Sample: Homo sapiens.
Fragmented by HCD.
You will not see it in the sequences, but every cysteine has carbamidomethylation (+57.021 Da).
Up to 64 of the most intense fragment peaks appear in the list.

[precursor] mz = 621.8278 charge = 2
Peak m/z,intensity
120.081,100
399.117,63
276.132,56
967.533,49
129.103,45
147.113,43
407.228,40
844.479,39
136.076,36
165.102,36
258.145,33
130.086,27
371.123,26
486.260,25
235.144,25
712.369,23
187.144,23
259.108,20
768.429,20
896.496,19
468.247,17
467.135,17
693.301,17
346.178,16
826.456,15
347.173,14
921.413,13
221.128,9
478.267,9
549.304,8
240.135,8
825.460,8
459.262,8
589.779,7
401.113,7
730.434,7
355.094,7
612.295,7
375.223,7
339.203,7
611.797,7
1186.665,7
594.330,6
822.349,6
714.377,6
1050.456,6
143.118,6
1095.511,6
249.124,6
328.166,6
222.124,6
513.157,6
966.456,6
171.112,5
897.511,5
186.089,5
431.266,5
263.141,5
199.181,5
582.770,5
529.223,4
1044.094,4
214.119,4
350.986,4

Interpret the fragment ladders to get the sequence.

The precursor sits at m/z 621.8278 with charge 2+, so the neutral mass is 1241.641 Da.

The y series goes from the C-terminus, and its starting value is water plus a proton (19.018):
y1 147.113: +128.095 = K
y3 407.228: +260.115 = a gap that may be L/I + M(+15.99), or P + Y (this step gives no order)
y4 478.267: +71.039 = A
y5 549.304: +71.037 = A
y6 712.369: +163.065 = Y
y7 825.460: +113.091 = L/I
y8 896.496: +71.036 = A
y9 967.533: +71.037 = A
Subtracting the last y ion from MH+: 275.12 = a gap that may be F + Q, or K + M(+15.99) (this step gives no order)

For the b series, read from the N-terminus and start from a proton (1.007):
b2 276.132: +275.125 = a gap that may be F + Q, or K + M(+15.99) (this step gives no order)
b3 347.173: +71.041 = A

From these steps alone: (275.125 Da)AALYAA(260.115 Da)K. I and L are not distinguished.

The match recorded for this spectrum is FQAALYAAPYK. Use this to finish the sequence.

275.125 = FQ (calculated 275.127)
260.115 = PY (calculated 260.116)
Calculated mass 1241.644 Da; observed 1241.641 Da.

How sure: firm
Assignments: 120.08 [imm(F)], 129.10 [y1-H2O], 130.09 [y1-NH3], 136.08 [imm(Y)], 147.11 [y1], 240.14 [int. AAP], 259.11 [b2-NH3], 276.13 [b2], 347.17 [b3], 407.23 [y3], 478.27 [y4], 549.30 [y5], 712.37 [y6], 825.46 [y7], 896.50 [y8], 967.53 [y9]